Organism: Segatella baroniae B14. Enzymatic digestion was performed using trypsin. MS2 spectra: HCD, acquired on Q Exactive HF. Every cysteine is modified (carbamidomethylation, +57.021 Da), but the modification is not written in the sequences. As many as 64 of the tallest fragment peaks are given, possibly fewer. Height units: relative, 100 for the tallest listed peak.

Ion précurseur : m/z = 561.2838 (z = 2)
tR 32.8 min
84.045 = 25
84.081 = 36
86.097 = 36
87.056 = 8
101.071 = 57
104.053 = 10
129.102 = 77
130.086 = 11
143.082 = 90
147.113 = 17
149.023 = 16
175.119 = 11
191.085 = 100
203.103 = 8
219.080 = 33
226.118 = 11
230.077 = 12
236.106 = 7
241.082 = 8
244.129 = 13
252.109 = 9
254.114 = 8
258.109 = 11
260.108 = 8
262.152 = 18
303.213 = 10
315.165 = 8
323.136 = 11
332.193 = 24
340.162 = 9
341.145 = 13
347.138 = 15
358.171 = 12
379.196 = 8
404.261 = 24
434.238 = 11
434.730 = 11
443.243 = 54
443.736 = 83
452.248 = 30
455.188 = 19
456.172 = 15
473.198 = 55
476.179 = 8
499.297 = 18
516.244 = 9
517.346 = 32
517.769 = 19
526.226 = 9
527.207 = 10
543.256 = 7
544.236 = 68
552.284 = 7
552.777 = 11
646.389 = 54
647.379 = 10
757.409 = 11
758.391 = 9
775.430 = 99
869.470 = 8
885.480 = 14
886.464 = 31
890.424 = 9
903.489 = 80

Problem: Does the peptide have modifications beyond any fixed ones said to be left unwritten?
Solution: No.

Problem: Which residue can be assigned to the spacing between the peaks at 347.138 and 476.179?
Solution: Measured gap 129.041 versus residue mass 129.043: a match to glutamate (E).

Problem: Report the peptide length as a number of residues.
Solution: A total of 9 residues.

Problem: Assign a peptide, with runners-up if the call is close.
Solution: SMQEELTRK
Est. probability: 99%

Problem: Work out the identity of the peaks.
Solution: 84.045 is immonium E-H2O; 84.081 is immonium K-NH3; 86.097 is immonium L/I; 101.071 is immonium Q; 104.053 is immonium M; 129.102 is y1-H2O; 130.086 is y1-NH3; 147.113 is y1; 191.085 is a2; 219.080 is b2; 258.109 is int QE; 260.108 is int MQ; 303.213 is y2; 347.138 is b3; 404.261 is y3; 443.243 is y7-H2O^2+; 443.736 is y7-NH3^2+; 452.248 is y7^2+; 476.179 is b4; 517.346 is y4; 517.769 is y8^2+; 552.284 is p-H2O^2+; 552.777 is p-NH3^2+; 646.389 is y5; 775.430 is y6; 885.480 is y7-H2O; 886.464 is y7-NH3; 903.489 is y7

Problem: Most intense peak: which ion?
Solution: The peak at m/z 191.085 comes from a2, that is, the first 2 residues (SM), charge 1+, minus CO.

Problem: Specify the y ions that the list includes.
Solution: y1, y2, y3, y4, y5, y6, y7 and y8.

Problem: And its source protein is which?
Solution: Cationic outer membrane protein OmpH (ompH_1, D8DT44), residues 57 to 65.

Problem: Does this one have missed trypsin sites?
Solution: The number of missed sites is 1: after R8.